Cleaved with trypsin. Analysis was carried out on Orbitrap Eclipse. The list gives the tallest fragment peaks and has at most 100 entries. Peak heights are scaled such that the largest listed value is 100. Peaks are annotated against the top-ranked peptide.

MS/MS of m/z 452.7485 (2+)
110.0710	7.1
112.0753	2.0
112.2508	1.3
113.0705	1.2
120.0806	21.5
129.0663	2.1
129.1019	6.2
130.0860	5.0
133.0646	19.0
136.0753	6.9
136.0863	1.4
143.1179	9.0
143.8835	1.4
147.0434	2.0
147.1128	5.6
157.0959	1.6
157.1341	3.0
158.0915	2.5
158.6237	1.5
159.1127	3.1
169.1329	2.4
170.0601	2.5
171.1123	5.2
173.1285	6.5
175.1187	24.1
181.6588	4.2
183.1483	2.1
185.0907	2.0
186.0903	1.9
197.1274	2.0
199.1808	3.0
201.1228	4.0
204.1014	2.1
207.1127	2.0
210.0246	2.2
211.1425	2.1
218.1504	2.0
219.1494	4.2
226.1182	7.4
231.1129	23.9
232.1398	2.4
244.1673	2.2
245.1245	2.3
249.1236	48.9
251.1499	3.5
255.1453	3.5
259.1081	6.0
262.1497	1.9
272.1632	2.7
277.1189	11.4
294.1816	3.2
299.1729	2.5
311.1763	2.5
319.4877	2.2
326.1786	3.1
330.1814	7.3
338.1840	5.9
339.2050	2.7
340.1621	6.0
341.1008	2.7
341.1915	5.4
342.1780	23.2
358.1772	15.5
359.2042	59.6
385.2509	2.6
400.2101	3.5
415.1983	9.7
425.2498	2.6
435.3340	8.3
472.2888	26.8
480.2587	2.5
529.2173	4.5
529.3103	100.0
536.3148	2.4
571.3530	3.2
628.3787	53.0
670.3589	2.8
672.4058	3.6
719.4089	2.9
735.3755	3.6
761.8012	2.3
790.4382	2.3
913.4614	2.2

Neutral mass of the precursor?
903.482 Da, which is the difference m/z − 1.00728 multiplied by 2.

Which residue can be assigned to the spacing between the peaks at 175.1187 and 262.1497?
The gap equals 87.0310 and corresponds to serine (S), which has a residue mass of 87.0320.

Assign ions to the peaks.
F immonium at 120.0806 | int. VG-CO at 129.1019 | int. GL-CO at 143.1179 | int. VG at 157.0959 | y1-NH3 at 158.0915 | int. GL at 171.1123 | y1 at 175.1187 | int. LP-CO at 183.1483 | int. PS at 185.0907 | int. LP at 211.1425 | y2-NH3 at 245.1245 | a2 at 249.1236 | b2-H2O at 259.1081 | y2 at 262.1497 | b2 at 277.1189 | y3-H2O at 341.1915 | y3-NH3 at 342.1780 | b3-H2O at 358.1772 | y3 at 359.2042 | b4-H2O at 415.1983 | y4 at 472.2888 | y5 at 529.3103 | y6 at 628.3787

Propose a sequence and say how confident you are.
EFVGLPSR
Match confidence: 99%